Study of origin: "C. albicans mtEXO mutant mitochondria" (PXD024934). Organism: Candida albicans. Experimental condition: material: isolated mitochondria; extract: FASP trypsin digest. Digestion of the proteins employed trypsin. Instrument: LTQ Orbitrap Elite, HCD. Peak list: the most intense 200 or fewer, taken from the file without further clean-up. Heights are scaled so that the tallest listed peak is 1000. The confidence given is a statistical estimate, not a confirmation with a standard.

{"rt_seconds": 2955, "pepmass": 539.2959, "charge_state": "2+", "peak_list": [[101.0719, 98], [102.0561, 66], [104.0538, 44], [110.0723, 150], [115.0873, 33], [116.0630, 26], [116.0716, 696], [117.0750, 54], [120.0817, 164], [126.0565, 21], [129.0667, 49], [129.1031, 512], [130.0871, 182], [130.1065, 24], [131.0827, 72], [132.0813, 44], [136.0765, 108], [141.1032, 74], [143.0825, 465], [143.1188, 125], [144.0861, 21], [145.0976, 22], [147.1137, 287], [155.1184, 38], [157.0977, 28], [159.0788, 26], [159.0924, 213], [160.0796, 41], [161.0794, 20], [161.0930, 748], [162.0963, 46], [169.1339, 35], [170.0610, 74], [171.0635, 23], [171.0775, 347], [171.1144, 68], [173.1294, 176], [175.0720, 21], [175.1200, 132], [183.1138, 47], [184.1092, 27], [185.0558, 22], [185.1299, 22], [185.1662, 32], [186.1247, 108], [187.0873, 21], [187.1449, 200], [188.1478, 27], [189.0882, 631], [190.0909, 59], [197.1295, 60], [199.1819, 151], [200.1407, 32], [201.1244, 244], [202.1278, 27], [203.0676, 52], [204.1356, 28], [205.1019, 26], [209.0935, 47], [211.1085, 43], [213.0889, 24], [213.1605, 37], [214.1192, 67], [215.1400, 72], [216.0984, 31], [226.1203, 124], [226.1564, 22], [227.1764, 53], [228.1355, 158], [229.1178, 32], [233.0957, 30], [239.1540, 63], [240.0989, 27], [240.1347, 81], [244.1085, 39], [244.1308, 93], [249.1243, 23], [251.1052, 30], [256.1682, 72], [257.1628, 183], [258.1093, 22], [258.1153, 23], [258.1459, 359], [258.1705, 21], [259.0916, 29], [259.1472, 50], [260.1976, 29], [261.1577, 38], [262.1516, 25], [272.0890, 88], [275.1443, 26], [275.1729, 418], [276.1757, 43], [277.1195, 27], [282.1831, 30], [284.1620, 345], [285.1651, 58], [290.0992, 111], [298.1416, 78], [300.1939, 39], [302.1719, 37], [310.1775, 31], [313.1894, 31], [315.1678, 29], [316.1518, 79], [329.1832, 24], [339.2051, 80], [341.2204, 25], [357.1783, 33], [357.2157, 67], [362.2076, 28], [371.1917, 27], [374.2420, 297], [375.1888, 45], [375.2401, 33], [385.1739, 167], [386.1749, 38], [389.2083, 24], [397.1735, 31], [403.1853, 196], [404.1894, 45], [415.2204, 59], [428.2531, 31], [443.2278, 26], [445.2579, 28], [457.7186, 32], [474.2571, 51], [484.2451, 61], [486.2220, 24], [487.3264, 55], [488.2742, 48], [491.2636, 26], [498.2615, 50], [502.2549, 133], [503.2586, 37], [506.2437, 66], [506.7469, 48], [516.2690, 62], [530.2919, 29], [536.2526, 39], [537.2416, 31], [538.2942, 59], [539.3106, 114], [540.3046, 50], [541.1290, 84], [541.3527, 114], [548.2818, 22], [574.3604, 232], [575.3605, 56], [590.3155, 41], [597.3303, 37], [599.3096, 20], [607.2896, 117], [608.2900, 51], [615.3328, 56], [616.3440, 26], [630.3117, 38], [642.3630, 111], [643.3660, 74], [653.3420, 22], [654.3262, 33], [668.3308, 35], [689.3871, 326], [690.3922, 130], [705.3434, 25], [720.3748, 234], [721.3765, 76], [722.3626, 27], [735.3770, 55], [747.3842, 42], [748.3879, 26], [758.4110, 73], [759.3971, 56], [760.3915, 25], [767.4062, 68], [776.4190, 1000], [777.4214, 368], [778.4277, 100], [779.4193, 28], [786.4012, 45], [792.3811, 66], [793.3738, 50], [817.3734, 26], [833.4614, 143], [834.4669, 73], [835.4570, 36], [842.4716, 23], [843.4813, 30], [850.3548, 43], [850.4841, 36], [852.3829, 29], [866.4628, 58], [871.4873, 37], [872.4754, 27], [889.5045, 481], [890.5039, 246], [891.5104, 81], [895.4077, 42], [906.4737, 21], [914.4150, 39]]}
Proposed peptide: STLSDSLVQK
Match probability: 0.99
Elemental formula: C45H80N12O18; Calculated mass: 1076.5714 Da; Measured neutral mass: 1076.577 Da; Order not shown by the fragments: S1-T2
Peak identities: Imm-Q (101.0719) | y1-H2O (129.1031) | y1-NH3 (130.0871) | y1-H2O isotope (130.1065) | y1 (147.1137) | a2 (161.0930) | a2 isotope (162.0963) | b2-H2O (171.0775) | internal-LS-CO (173.1294) | internal-SD-CO (175.0720) | internal-LS-H2O (183.1138) | internal-SD-H2O (185.0558) | internal-LV-CO (185.1662) | internal-TL-CO (187.1449) | internal-TL-CO isotope (188.1478) | b2 (189.0882) | b2 isotope (190.0909) | internal-TL-H2O (197.1295) | internal-VQ-CO (200.1407) | internal-LS (201.1244) | internal-LS isotope (202.1278) | internal-SD (203.0676) | internal-LV (213.1605) | internal-TL (215.1400) | internal-VQ (228.1355) | y2-H2O (257.1628) | y2-NH3 (258.1459) | y2-NH3 isotope (259.1472) | internal-SDS-H2O (272.0890) | y2 (275.1729) | y2 isotope (276.1757) | internal-SLV-H2O (282.1831) | b3-H2O (284.1620) | b3-H2O isotope (285.1651) | internal-SDS (290.0992) | internal-LSD-H2O (298.1416) | internal-SLV (300.1939) | b3 (302.1719) | internal-LSD (316.1518) | internal-LVQ (341.2204) | y3-NH3 (357.2157) | b4-H2O (371.1917) | y3 (374.2420) | b4 (389.2083) | internal-LSDS (403.1853) | internal-LSDS isotope (404.1894) | internal-DSLV (415.2204) | internal-SLVQ (428.2531) | y8++ (445.2579) | b5-H2O (486.2220) | y4 (487.3264) | p-H2O++ (530.2919) | y5 (574.3604) | y5 isotope (575.3605) | y6 (689.3871) | y6 isotope (690.3922) | y7-H2O (758.4110) | y7-NH3 (759.3971) | y7 (776.4190) | y7 isotope (777.4214) | y7 2nd isotope (778.4277) | y8-H2O (871.4873) | y8-NH3 (872.4754) | y8 (889.5045) | y8 isotope (890.5039) | y8 2nd isotope (891.5104)